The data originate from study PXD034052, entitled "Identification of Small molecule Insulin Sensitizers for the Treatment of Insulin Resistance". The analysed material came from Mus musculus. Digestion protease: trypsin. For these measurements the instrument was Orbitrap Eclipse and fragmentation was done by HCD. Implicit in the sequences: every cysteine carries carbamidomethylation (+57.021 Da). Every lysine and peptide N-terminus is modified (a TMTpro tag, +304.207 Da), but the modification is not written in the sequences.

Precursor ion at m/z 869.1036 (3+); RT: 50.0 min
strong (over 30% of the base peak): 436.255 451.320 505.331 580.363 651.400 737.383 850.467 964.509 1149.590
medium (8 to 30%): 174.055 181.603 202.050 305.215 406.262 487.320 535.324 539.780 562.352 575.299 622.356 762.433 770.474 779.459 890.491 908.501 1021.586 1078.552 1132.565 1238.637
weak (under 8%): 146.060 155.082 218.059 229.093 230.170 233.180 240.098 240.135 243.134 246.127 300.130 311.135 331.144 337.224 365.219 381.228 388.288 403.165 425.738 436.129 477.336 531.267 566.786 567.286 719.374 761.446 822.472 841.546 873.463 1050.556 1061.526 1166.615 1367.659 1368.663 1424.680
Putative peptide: MVSDINNAW[+31.9898]GCLEQAEK
Chance of being right: 90%
Alternatives: nothing close
Mods: dioxidation on W9
Formula: C98[13C]14H179N25[15N]4O37S2
Mass error: +3.1 ppm
Intensity explained: 72%
Cleavages seen: 16 of 16
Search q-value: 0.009
Source protein: Alpha-actinin-1 (Actn1, Q7TPR4)
Position in protein: 360-376
Observed mass: 2604.289 Da
Stretches of unproven order: none
Ions assigned:
- int GC, 218.059
- int NN, 229.093
- int LE, 243.134
- int NNA, 300.130
- tag ion, 305.215
- int GCL, 331.144
- y4-18(2+), 381.228
- int CLE, 403.165
- int W[+31.9898]GC, 436.129
- b1, 436.255
- y1, 451.320
- b2, 535.324
- y2-18, 562.352
- y2, 580.363
- b3, 622.356
- y3, 651.400
- b4-18, 719.374
- b4, 737.383
- y4-18, 761.446
- y4-17, 762.433
- y4, 779.459
- a5, 822.472
- b5, 850.467
- y5-18, 890.491
- y5, 908.501
- b6, 964.509
- y6, 1021.586
- a7, 1050.556
- b7-17, 1061.526
- b7, 1078.552
- b8-17, 1132.565
- b8, 1149.590
- y8, 1238.637
- b9, 1367.659
- b9 13C, 1368.663
- b10, 1424.680